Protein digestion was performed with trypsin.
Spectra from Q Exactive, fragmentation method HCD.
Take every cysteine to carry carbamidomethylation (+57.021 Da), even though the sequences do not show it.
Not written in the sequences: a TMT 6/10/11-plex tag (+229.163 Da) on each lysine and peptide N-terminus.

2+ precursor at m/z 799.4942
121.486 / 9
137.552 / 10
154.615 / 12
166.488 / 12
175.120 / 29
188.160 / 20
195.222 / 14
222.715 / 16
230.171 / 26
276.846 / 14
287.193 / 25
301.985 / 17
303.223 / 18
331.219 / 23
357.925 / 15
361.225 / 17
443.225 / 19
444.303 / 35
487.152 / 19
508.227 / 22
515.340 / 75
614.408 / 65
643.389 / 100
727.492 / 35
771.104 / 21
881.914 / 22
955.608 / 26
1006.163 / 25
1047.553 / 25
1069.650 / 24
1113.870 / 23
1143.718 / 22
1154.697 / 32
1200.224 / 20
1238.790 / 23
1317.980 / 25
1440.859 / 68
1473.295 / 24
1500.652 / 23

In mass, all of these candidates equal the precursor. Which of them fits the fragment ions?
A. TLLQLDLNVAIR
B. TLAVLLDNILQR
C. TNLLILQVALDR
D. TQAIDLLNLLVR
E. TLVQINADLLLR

Which one? B, TLAVLLDNILQR. Matching the b and y ions to the spectrum gives 4 for A, 10 for B, 2 for C, 6 for D and 4 for E.

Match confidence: 0.99
What each peak is:
y(1) 175.120
cleaved tag 230.171
a(1) 303.223
b(1) 331.219
b(2) 444.303
b(3) 515.340
b(4) 614.408
y(5) 643.389
b(5) 727.492
b(7) 955.608
b(8) 1069.650
y(10) 1154.697